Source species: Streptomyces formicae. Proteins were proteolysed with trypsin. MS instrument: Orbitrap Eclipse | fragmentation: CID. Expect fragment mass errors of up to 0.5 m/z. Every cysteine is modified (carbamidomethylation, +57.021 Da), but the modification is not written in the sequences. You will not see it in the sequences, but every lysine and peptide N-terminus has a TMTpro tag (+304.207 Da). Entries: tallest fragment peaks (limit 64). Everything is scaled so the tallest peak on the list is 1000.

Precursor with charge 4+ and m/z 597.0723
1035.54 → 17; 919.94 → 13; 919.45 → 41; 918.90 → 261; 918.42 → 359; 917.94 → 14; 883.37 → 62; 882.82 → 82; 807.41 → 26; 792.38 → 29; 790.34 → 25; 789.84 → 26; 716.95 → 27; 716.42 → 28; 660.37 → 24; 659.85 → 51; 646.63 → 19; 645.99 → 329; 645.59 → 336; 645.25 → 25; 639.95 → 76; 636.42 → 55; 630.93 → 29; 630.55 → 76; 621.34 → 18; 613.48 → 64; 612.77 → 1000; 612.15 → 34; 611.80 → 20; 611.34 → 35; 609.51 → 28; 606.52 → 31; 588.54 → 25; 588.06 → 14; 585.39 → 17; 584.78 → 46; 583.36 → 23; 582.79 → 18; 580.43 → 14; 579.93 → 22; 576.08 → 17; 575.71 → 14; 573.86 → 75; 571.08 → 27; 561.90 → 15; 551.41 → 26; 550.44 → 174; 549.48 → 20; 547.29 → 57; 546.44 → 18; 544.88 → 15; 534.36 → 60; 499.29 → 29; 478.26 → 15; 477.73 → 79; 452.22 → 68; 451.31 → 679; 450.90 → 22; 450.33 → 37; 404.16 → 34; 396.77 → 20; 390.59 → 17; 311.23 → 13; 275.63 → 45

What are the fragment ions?
451.31  y1
550.44  y2
792.38  y5
573.86  y8^2
609.51  y9^2
659.85  y10^2
716.42  y11^2
547.29  b3
807.41  b5
584.78  b8^2
882.82  b14^2
918.42  b15^2
452.22  y1 13C
551.41  y2 13C

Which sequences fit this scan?
GGQPYFLTAGHCGNAVK 99%

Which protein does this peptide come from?
D-glycerate 2-kinase (KY5_1623c, A0A291Q4H6), residues 196 to 212.

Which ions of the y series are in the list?
y1, y2, y5, y8, y9, y10 and y11.

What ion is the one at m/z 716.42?
Peak m/z 716.42 -> y11^2: the last 11 residues (LTAGHCGNAVK), charge 2+.